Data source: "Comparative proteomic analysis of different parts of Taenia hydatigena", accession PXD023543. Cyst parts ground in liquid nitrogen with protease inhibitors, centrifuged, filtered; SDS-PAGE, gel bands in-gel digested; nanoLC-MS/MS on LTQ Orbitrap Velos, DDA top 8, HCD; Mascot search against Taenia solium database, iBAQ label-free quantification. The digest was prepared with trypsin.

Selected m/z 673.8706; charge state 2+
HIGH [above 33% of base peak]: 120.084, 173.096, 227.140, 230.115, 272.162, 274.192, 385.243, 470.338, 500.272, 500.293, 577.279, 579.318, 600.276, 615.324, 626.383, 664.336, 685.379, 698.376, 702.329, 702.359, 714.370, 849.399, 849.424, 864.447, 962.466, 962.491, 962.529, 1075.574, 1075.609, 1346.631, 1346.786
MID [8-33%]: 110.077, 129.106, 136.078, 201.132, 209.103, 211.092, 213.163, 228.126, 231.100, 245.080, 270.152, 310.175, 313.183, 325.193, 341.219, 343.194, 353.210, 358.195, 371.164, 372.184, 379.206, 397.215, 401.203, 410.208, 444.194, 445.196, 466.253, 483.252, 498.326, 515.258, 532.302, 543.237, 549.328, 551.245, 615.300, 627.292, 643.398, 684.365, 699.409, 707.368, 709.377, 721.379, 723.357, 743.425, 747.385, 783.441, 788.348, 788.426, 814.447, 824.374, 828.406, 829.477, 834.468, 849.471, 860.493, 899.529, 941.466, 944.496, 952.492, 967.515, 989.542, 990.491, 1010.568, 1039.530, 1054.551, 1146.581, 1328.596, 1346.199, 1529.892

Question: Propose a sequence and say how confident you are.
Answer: TAVILFSDPEVR
Assignment confidence: 99%

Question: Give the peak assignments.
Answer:
b3	272.162
y8	962.491
y7	849.399
y9	1075.574
y6	702.329
y10-NH3^2+	579.318
b4	385.243
y2	274.192
y4-NH3	483.252
y5	615.300
b5	498.326
b9	944.496

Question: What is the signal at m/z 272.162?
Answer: The signal at m/z 272.162 is annotated b3: the first 3 residues (TAV), charge 1+.

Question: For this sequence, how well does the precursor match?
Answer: A theoretical m/z of 673.8694 puts the error at +1.8 ppm.

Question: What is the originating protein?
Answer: Hillarin (TcWFU_002564, A0ABR4QPQ4, Taenia crassiceps), residues 908 to 919.